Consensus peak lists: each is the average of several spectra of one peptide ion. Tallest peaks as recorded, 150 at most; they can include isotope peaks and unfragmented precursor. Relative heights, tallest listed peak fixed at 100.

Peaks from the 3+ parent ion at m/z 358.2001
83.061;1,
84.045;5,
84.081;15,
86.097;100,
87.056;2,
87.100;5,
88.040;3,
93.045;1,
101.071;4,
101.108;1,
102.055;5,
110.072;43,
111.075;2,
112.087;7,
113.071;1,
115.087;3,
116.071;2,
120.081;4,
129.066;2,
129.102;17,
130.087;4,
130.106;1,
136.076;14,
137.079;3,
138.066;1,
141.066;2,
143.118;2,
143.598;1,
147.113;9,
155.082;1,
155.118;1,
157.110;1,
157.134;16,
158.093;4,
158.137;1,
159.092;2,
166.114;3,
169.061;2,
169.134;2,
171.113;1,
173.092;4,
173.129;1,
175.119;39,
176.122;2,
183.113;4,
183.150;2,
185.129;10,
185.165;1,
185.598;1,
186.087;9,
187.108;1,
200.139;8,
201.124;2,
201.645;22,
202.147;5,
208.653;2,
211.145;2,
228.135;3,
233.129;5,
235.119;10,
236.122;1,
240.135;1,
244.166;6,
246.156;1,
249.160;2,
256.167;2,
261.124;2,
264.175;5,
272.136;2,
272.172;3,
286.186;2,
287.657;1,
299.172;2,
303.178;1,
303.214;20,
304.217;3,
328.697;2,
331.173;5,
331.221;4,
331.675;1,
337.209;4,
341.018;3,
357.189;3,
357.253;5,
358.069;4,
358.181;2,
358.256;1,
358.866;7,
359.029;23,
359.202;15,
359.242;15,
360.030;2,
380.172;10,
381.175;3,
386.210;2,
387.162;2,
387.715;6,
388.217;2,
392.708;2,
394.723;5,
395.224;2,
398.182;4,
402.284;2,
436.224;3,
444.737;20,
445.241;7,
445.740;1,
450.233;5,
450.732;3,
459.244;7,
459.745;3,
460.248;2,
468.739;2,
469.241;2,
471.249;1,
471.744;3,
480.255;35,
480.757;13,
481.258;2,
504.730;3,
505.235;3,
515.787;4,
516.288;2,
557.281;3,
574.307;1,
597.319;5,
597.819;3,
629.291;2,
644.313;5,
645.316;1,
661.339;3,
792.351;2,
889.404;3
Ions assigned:
175.119 → y1
331.221 → y2
166.114 → y2^2
574.307 → y5
287.657 → y5^2
661.339 → y6
331.173 → y6^2
387.715 → y7^2
444.737 → y8^2
480.255 → y9^2
185.129 → b2
299.172 → b3
157.110 → y1-18
158.093 → y1-17
557.281 → y5-17
644.313 → y6-17
436.224 → y8-17^2
471.249 → y9-18^2
471.744 → y9-17^2
157.134 → a2
173.129 → internal LS-28
183.113 → internal LS-18
186.087 → internal AN
200.139 → internal NL-28
201.124 → internal LS
228.135 → internal NL
386.210 → internal ANLS
84.045 → imm(E-18)
86.097 → imm(L/I)
87.056 → imm(N)
102.055 → imm(E)
112.087 → imm(R-17)
87.100 → imm(L/I) 13C
158.137 → a2 13C
176.122 → y1 13C
331.675 → y6^2 13C
388.217 → y7^2 13C
445.241 → y8^2 13C
445.740 → y8^2 13C2
480.757 → y9^2 13C
481.258 → y9^2 13C2
645.316 → y6-17 13C
Putative IDs:
* IANLSGGERR (confident)
Chemical formula: C43H77N17O15; Explained intensity: 46%; Bond coverage: 7 of 9; Protein: Energy-dependent translational throttle protein EttA (ettA, P0A9W3); Protein positions: 160-169; Organism: Escherichia coli

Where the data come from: The sample was taken from Escherichia coli. Peptide fragmentation: HCD.